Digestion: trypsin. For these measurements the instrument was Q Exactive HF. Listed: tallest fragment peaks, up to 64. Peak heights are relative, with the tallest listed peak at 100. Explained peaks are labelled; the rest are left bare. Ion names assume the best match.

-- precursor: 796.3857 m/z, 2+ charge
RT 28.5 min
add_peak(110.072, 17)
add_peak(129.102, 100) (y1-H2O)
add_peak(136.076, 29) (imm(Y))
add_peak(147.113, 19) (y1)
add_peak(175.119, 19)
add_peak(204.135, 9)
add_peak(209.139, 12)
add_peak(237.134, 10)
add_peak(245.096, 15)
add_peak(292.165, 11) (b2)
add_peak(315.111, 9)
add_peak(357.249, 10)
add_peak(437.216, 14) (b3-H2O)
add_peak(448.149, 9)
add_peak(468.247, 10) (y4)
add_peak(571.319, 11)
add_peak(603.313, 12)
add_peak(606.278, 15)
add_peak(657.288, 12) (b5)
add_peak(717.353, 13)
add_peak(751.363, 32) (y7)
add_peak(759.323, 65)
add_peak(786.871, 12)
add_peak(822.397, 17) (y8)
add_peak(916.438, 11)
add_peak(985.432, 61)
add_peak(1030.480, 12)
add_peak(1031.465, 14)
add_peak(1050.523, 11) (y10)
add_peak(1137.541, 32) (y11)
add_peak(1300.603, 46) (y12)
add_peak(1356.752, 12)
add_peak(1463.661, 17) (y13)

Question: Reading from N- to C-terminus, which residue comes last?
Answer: K = lysine.

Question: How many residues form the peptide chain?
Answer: Residues: 14.

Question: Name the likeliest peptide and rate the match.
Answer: KYYSDIAGPEYASK
Est. probability: 99%